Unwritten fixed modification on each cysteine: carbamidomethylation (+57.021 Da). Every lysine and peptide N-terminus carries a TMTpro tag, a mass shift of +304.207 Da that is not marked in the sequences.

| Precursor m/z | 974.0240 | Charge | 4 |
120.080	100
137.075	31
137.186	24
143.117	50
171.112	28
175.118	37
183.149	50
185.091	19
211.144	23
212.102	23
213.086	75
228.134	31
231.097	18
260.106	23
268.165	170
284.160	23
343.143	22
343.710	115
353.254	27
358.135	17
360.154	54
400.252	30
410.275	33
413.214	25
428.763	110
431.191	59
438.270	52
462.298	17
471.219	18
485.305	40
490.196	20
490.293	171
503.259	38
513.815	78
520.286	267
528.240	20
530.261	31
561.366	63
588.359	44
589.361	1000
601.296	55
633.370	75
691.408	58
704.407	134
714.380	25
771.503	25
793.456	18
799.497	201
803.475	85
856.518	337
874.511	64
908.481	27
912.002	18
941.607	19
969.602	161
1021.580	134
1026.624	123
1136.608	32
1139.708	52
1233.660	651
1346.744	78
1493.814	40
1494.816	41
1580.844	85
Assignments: 120.080: F immonium, 143.117: AV-CO internal, 171.112: AV internal, 175.118: y1, 183.149: PI-CO internal, 185.091: PD-CO internal, 211.144: PI internal, 213.086: PD internal, 228.134: GAV internal, 231.097: TE internal, 260.106: MQ internal, 268.165: AVP internal, 358.135: GNAD internal, 360.154: PDF internal, 431.191: PDFA internal, 438.270: PIGIG internal, 462.298: a3, 490.196: TEMQ internal, 490.293: b3, 503.259: y4-NH3, 520.286: y4, 530.261: PDFAV internal, 561.366: a4, 589.361: b4, 601.296: PDFAVA internal, 633.370: y5, 704.407: y6, 771.503: a6, 799.497: b6, 803.475: y7, 856.518: b7, 874.511: y8, 941.607: a8, 969.602: b8, 1021.580: y9, 1026.624: b9, 1136.608: y10, 1139.708: b10, 1233.660: y11, 1346.744: y12, 1493.814: y13, 1494.816: y13 isotope, 1580.844: y14
Assignment: GGAVPIGIGIGNADITEMQTISFIPDFAVAIPTFR
Probability: 0.99
Lower-ranked matches: none close
Mods: only the fixed ones; Chemical formula: C172[13C]7H283N41[15N]2O51S; Explained intensity: 86%; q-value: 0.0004; Observed mass: 3892.067 Da

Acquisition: The sample under study is from Homo sapiens. Cleavage enzyme: trypsin. Fragmentation: HCD; instrument: Orbitrap Exploris 480.